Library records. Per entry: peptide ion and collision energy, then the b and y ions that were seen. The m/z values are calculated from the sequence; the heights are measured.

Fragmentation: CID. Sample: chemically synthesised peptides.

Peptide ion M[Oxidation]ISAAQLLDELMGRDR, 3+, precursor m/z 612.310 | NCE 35
261.127[50] b(2)
348.159[20] b(3)
438.721[20] y(7)^2
496.235[20] y(8)^2
552.777[30] y(9)^2
673.348[50] y(11)^2
708.867[60] y(12)^2
744.385[150] y(13)^2
787.901[1000] y(14)^2
844.460[50] b(8)

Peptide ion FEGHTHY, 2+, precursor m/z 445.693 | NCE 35
182.081[180] y(1)
277.118[400] b(2)
279.127[10] y(4)^2
307.638[210] y(5)^2
319.140[80] y(2)
334.140[50] b(3)
355.156[300] b(6)^2
372.159[110] y(6)^2
420.188[130] y(3)
471.199[60] b(4)
557.247[70] y(4)
572.246[20] b(5)
614.268[1000] y(5)
709.305[220] b(6)
743.311[110] y(6)

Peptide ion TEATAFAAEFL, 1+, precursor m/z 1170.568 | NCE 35
621.288[54] b(6)
692.325[75] b(7)
697.356[65] y(6)
763.362[108] b(8)
768.393[43] y(7)
869.440[32] y(8)
892.405[591] b(9)
940.477[43] y(9)
1039.473[1000] b(10)

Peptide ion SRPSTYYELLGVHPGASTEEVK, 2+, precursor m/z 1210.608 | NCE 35
605.314[20] y(5)
692.346[50] y(6)
763.383[30] y(7)
820.405[140] y(8)
855.400[30] b(7)
864.944[40] y(16)^2
908.455[60] b(17)^2
917.457[770] y(9)
984.442[150] b(8)
1023.500[120] b(19)^2
1054.516[260] y(10)
1088.021[560] b(20)^2
1089.042[40] y(20)^2
1097.526[110] b(9)
1137.556[450] b(21)^2
1153.585[40] y(11)
1167.092[10] y(21)^2
1267.632[60] b(11)
1323.690[70] y(13)
1366.700[510] b(12)
1436.774[80] y(14)
1503.759[1000] b(13)
1565.817[20] y(15)
1600.812[20] b(14)
1657.833[20] b(15)
1728.880[70] y(16)
1891.944[10] y(17)

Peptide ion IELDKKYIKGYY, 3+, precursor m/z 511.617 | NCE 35
182.081[60] y(1)
243.134[130] b(2)
356.218[10] b(3)
364.221[10] b(6)^2
403.708[20] y(6)^2
445.753[50] b(7)^2
467.755[50] y(7)^2
471.245[100] b(4)
502.295[80] b(8)^2
530.261[30] y(4)
531.803[310] y(8)^2
566.342[20] b(9)^2
589.316[50] y(9)^2
594.853[10] b(10)^2
599.340[20] b(5)
643.345[50] y(5)
645.858[1000] y(10)^2
676.385[210] b(11)^2
710.380[260] y(11)^2
727.435[20] b(6)
806.408[50] y(6)
890.498[40] b(7)
934.503[30] y(7)

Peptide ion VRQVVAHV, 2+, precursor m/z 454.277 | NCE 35
255.145[170] y(2)
256.177[40] b(2)
291.690[10] b(5)^2
326.182[110] y(3)
327.208[20] b(6)^2
395.738[1000] b(7)^2
404.743[600] y(7)^2
425.251[30] y(4)
483.304[40] b(4)
582.372[210] b(5)
652.378[30] y(6)
653.409[680] b(6)
790.468[30] b(7)

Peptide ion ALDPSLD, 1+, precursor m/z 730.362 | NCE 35
247.129[20] y(2)
300.155[20] b(3)
334.161[10] y(3)
397.208[10] b(4)
431.214[820] y(4)
484.240[70] b(5)
546.241[260] y(5)
597.324[1000] b(6)

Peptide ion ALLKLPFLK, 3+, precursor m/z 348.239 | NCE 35
185.128[393] b(2)
252.663[196] y(4)^2
260.197[36] y(2)
270.199[54] b(5)^2
298.213[18] b(3)
318.726[36] b(6)^2
373.252[143] y(6)^2
407.265[54] y(3)
426.307[18] b(4)
429.794[1000] y(7)^2
486.336[250] y(8)^2
504.318[125] y(4)
539.392[54] b(5)
617.402[143] y(5)

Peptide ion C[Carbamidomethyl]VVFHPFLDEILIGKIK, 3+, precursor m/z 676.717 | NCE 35
260.106[110] b(2)
359.175[70] b(3)
388.292[10] y(3)
392.786[30] y(7)^2
445.313[140] y(4)
457.308[30] y(8)^2
500.757[20] b(8)^2
506.243[30] b(4)
514.821[20] y(9)^2
558.397[210] y(5)
571.363[10] y(10)^2
622.792[100] b(10)^2
643.302[80] b(5)
644.897[20] y(11)^2
671.481[100] y(6)
693.424[170] y(12)^2
735.876[30] b(12)^2
761.953[200] y(13)^2
784.565[40] y(7)
792.418[20] b(13)^2
820.929[10] b(14)^2
835.487[390] y(14)^2
884.976[1000] b(15)^2
887.423[40] b(7)
913.608[30] y(8)
934.556[40] y(16)^2
941.518[70] b(16)^2
1000.507[10] b(8)
1028.635[20] y(9)
1115.534[20] b(9)
1141.719[20] y(10)
1244.577[40] b(10)
1357.661[10] b(11)
1385.840[40] y(12)

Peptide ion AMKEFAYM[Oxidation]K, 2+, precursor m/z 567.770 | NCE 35
203.085[30] b(2)
294.148[60] y(2)
331.180[60] b(3)
402.683[10] y(6)^2
421.199[30] b(7)^2
457.212[150] y(3)
460.222[250] b(4)
466.731[1000] y(7)^2
494.717[40] b(8)^2
528.249[180] y(4)
532.251[210] y(8)^2
607.291[80] b(5)
675.317[440] y(5)
678.328[90] b(6)
804.360[570] y(6)
841.391[80] b(7)
932.455[220] y(7)
988.427[110] b(8)

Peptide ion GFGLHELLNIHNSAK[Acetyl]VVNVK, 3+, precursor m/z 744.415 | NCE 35
246.181[40] y(2)
256.634[20] b(5)^2
262.119[90] b(3)
360.224[150] y(3)
375.203[20] b(4)
443.771[20] y(8)^2
459.293[210] y(4)
500.793[50] y(9)^2
512.262[190] b(5)
547.803[70] b(10)^2
558.361[140] y(5)
569.322[480] y(10)^2
616.333[540] b(11)^2
625.864[130] y(11)^2
641.304[340] b(6)
673.354[580] b(12)^2
682.886[330] y(12)^2
716.870[510] b(13)^2
728.466[280] y(6)
739.428[40] y(13)^2
752.389[70] b(14)^2
754.388[130] b(7)
795.970[320] y(14)^2
799.504[260] y(7)
837.442[480] b(15)^2
860.491[690] y(15)^2
867.472[180] b(8)
886.536[790] y(8)
929.021[1000] y(16)^2
936.510[530] b(17)^2
981.515[260] b(9)
985.563[160] y(17)^2
993.531[430] b(18)^2
1000.579[860] y(9)
1014.073[130] y(18)^2
1043.066[230] b(19)^2
1087.608[30] y(19)^2
1094.599[610] b(10)
1137.637[170] y(10)
1231.658[30] b(11)
1250.722[30] y(11)
1345.701[20] b(12)
1364.765[30] y(12)